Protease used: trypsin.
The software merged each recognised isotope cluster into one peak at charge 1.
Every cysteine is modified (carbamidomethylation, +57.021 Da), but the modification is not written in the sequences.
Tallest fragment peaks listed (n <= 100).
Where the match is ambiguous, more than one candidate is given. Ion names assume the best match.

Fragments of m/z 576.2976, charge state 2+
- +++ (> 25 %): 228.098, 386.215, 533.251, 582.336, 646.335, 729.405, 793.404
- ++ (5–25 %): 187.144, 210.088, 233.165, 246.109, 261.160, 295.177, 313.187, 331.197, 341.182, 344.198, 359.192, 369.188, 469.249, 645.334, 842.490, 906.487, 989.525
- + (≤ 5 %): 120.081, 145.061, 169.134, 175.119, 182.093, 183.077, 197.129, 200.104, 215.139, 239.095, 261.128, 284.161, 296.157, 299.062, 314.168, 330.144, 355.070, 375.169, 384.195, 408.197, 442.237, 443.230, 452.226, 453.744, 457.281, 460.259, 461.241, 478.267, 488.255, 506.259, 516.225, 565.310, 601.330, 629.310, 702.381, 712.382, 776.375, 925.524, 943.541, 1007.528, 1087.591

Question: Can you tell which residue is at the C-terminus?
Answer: Arginine (R).

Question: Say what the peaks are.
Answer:
175.119 y1 +R
386.215 y3 +PN
533.251 y4 +M(ox)
646.335 y5 +L
793.404 y6 +F
906.487 y7 +L
453.744 y7++
1007.528 y8 +T
145.061 b2 +GS
246.109 b3 +T
359.192 b4 +L
506.259 b5 +F
369.188 y3-NH3
469.249 y4-CH4SO
516.225 y4-NH3
582.336 y5-CH4SO
629.310 y5-NH3
729.405 y6-CH4SO
776.375 y6-NH3
842.490 y7-CH4SO
943.541 y8-CH4SO
989.525 y8-H2O
228.098 b3-H2O
341.182 b4-H2O
488.255 b5-H2O
601.330 b6-H2O
702.381 b7-CH4SO
331.197 a4
478.267 a5
187.144 internal TL-CO
197.129 internal TL-H2O
215.139 internal TL
233.165 internal LF-CO
261.128 internal LM(ox)
261.160 internal LF
408.197 internal FLM(ox)
120.081 immonium F

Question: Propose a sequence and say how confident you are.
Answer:
1. GSTLFLM(ox)PNR (99%)

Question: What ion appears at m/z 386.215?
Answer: The signal at m/z 386.215 corresponds to y3, namely the last 3 residues (PNR), charge 1+.

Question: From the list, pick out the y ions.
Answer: y1, y3, y4, y5, y6, y7 and y8.

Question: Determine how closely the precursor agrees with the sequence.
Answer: The mass error is +0.1 ppm, as the calculated m/z is 576.2975.